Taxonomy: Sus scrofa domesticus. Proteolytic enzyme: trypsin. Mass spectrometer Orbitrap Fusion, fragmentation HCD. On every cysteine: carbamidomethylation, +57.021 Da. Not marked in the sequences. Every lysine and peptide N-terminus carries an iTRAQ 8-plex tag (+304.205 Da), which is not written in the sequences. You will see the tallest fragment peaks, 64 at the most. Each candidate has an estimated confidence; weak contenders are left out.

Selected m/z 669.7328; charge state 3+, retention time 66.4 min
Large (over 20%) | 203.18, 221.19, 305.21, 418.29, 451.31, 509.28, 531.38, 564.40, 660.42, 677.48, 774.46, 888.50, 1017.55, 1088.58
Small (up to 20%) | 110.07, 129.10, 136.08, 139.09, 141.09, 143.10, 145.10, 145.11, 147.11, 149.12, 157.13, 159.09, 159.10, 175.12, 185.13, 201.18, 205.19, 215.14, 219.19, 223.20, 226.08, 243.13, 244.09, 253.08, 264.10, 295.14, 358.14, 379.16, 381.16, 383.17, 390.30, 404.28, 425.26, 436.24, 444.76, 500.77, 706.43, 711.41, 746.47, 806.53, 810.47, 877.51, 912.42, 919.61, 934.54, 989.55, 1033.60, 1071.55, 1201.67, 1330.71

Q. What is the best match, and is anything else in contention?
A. ILENNEALELLK [near certain]

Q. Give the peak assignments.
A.
157.13	internal AL-CO
185.13	internal AL
226.08	internal EN-H2O
243.13	internal LE
244.09	internal EN
358.14	internal ENN
390.30	a1
418.29	b1
451.31	y1
531.38	b2
564.40	y2
660.42	b3
677.48	y3
746.47	a4
774.46	b4
806.53	y4
888.50	b5
919.61	y5
989.55	a6
1017.55	b6
1071.55	b7-NH3
1088.58	b7
1201.67	b8
1330.71	b9